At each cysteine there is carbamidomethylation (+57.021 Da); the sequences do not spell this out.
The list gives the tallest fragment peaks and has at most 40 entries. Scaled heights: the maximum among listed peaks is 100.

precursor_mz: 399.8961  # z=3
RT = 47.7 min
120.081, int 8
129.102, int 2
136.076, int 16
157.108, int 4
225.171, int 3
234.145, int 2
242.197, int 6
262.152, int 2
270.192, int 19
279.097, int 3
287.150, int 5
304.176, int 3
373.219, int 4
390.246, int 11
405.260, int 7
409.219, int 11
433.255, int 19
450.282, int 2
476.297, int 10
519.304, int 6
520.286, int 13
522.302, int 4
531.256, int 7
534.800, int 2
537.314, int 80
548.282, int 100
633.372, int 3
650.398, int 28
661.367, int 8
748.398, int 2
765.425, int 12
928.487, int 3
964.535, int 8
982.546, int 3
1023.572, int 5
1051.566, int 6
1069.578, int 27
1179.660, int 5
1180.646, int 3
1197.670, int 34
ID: RIYDIFRSK, 0.99
PTMs: none
Theoretical neutral mass: 1196.6666 Da
Explained intensity: 84%
Bond coverage: 7 of 8
From protein: AMP deaminase 3 (AMPD3, Q01432)
Residues: 475-483
Protein's organism: Homo sapiens
What each peak is:
y2 234.15
y3 390.25
y4 537.31
y5 650.40
y6 765.43
y7 928.49
b2 270.19
b3 433.26
b4 548.28
b5 661.37
b7 964.54
b8 1051.57
y1-18 129.10
y3-17 373.22
y4-18 519.30
y4-17 520.29
y5-17 633.37
y6-17 748.40
b4-17 531.26
a2 242.20
a3 405.26
a8 1023.57
precursor 1197.67
internal-YD 279.10
internal-FR 304.18
immonium F 120.08
immonium Y 136.08

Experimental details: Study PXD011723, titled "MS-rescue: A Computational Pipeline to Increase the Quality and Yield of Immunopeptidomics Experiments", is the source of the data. Origin (species): Homo sapiens. Recorded for this sample: strain: Jurkat; material: cells; health: T-cell acute lymphoblastic leukemia; treatment: lysis with sodium deoxycholate; dose: 0.25% (w/v); extract: HLA class I immunoprecipitation (W6/32); fraction: pooled even fractions. Protease digestion: not performed. Acquisition was done on Orbitrap Fusion Lumos.